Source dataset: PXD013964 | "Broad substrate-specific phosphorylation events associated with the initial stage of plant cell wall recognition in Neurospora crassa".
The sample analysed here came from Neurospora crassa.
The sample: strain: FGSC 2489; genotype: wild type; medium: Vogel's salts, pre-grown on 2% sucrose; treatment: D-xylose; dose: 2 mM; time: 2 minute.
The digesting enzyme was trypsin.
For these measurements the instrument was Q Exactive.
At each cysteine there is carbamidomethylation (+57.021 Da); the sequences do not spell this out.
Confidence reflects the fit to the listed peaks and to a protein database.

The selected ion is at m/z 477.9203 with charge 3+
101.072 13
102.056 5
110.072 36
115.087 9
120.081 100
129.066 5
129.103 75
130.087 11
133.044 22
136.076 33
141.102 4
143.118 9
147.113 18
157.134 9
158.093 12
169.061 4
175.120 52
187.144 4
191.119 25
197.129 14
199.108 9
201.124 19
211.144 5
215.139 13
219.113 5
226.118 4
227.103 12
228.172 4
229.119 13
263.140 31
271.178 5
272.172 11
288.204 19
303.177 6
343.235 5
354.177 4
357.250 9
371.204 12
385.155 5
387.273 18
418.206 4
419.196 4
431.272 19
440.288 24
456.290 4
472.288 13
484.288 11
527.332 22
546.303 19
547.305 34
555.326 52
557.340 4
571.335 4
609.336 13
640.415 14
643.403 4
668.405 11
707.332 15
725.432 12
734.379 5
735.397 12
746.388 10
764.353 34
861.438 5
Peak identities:
- b2-NH3++, 120.08
- b5, 555.33
- y1, 175.12
- y4, 547.31
- y6, 764.35
- immonium C(cam), 133.04
- a5, 527.33
- y2, 288.20
- y3, 387.27
- y5, 707.33
- a6, 640.42
- y1-NH3, 158.09
- b3, 371.20
- b7, 725.43
- b6, 668.41
- b4, 484.29
- y2-NH3, 271.18
- y5++, 354.18
Top hit: VRDLALGCCVLR
Certainty: very likely
Formula: C59H106N20O17S2
Mass error: -6.7 ppm
Matched intensity: 44%
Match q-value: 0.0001
Protein: Methyltransferase (NCU05301, Q7S8Z9)
Organism: Neurospora crassa
Order not fixed by the main ion series: V1-D3